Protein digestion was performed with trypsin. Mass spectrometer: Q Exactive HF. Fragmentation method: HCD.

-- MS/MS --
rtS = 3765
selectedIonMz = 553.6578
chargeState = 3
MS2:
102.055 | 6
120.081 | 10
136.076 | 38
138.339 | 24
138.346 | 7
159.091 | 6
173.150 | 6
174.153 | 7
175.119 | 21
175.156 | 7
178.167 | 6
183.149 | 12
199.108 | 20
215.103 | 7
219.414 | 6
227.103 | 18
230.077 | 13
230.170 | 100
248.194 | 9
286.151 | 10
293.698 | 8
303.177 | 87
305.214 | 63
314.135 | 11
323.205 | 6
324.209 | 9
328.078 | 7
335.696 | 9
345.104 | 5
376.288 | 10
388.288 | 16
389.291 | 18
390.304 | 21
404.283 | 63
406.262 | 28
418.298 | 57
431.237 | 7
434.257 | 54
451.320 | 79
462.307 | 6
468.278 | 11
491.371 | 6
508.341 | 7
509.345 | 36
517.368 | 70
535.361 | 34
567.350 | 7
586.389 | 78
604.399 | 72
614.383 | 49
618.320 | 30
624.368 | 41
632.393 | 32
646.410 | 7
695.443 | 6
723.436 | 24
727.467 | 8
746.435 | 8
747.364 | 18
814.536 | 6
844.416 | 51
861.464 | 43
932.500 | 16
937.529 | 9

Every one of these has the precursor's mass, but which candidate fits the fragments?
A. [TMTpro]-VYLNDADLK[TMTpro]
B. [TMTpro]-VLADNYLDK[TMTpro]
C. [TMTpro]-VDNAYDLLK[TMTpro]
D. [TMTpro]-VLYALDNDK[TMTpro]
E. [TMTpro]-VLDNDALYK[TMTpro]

Answer: E

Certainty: very high, 99%
Assigned peaks: {"451.32": "y1", "614.38": "y2", "727.47": "y3", "404.28": "b1", "517.37": "b2", "632.39": "b3", "746.44": "b4", "861.46": "b5", "932.50": "b6", "376.29": "a1", "604.40": "a3", "345.10": "int DND", "136.08": "imm Y", "305.21": "intact tag"}